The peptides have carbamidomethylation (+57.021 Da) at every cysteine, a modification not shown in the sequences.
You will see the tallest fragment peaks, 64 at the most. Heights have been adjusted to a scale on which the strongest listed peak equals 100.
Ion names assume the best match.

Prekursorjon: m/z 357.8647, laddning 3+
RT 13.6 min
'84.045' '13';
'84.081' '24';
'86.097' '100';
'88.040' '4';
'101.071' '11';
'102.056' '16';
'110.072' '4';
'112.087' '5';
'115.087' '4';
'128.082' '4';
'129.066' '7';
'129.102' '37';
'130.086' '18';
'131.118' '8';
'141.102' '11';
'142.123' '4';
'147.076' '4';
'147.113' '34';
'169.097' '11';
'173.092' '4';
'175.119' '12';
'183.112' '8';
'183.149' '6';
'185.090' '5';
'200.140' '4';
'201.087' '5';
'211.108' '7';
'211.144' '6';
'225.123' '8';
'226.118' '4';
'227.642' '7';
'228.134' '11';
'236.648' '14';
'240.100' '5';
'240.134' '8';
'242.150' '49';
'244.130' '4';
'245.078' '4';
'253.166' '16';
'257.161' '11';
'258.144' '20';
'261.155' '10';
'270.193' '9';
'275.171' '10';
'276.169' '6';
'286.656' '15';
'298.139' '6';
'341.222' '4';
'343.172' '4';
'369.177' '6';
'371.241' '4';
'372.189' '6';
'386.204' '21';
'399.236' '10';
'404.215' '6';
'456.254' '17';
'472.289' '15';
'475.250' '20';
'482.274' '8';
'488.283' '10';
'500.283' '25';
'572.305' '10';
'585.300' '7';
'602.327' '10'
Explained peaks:
  147.113 y1 +K
  275.171 y2 +Q
  404.215 y3 +E
  475.250 y4 +A
  572.305 y5 +P
  286.656 y5^2
  225.123 y6^3 +T
  270.193 b2 +LR
  399.236 b3 +E
  500.283 b4 +T
  129.102 y1-H2O
  130.086 y1-NH3
  257.161 y2-H2O
  258.144 y2-NH3
  386.204 y3-H2O
  253.166 b2-NH3
  482.274 b4-H2O
  371.241 a3
  472.289 a4
  141.102 internal PA-CO
  169.097 internal PA
  173.092 internal AE-CO
  201.087 internal AE
  298.139 internal PAE
  84.045 E-H2O immonium
  84.081 K-NH3 immonium
  86.097 L/I immonium
  101.071 Q immonium
  102.056 E immonium
  112.087 R-NH3 immonium
Sequence: LRETPAEQK (99%)
Calculated mass: 1070.5720 Da
Matched intensity: 65%
Bond coverage: 7 of 8
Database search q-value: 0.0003
Protein: NADH-ubiquinone oxidoreductase 75 kDa subunit, mitochondrial (nuo-5, Q9N4Y8)
Protein positions: 333-341
Organism: Caenorhabditis elegans
Neutral mass: 1070.572 Da
Order not fixed by the main ion series: L1-R2

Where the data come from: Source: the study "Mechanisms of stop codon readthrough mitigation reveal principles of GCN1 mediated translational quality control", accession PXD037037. Species listed for the study: Caenorhabditis elegans and Homo sapiens. For digestion, trypsin was used. These are HCD spectra acquired on Q Exactive HF.